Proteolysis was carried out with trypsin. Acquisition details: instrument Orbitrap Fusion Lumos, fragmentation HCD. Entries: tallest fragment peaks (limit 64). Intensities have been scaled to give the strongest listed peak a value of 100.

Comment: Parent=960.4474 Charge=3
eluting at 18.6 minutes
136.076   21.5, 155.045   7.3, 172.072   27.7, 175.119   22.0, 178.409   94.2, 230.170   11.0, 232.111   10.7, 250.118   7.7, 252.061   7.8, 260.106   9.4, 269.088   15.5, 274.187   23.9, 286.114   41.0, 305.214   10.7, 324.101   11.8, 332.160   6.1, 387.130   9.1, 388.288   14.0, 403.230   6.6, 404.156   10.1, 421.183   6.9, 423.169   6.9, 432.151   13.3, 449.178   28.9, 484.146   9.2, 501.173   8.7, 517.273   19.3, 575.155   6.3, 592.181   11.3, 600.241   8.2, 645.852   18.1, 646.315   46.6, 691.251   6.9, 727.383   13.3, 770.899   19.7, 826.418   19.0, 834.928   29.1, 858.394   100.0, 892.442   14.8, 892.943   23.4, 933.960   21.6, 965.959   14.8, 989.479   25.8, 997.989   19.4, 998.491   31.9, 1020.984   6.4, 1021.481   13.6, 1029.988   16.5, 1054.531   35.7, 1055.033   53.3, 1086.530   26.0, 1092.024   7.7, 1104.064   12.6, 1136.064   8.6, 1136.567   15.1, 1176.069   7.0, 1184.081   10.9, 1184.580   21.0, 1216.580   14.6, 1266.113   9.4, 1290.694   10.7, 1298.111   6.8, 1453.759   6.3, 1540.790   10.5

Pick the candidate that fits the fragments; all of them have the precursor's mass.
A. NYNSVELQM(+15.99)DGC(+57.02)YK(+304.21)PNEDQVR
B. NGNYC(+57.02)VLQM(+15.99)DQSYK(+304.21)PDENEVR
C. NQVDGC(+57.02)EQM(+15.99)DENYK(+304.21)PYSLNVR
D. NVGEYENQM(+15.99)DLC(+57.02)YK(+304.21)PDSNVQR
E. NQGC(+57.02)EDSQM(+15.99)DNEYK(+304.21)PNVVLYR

Answer: B

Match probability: 99%
Annotation:
mz,ion
175.119,y1
274.187,y2
403.230,y3
517.273,y4
646.315,y5
858.394,y7
1290.694,y8
645.852,y8^2
1453.759,y9
727.383,y9^2
1540.790,y10
770.899,y10^2
834.928,y11^2
892.442,y12^2
965.959,y13^2
1029.988,y14^2
1086.530,y15^2
1136.064,y16^2
172.072,b2
286.114,b3
449.178,b4
421.183,y7-17^2
826.418,y11-17^2
933.960,y13-64^2
997.989,y14-64^2
1020.984,y14-18^2
1021.481,y14-17^2
1054.531,y15-64^2
1104.064,y16-64^2
155.045,b2-17
269.088,b3-17
432.151,b4-17
592.181,b5-17
691.251,b6-17
232.111,internal-C(+57.02)V-28
260.106,internal-C(+57.02)V
324.101,internal-YC(+57.02)
423.169,internal-YC(+57.02)V
136.076,immonium Y
305.214,cleaved tag
892.943,y12^2+i
998.491,y14-64^2+i
1055.033,y15-64^2+i
1136.567,y16^2+i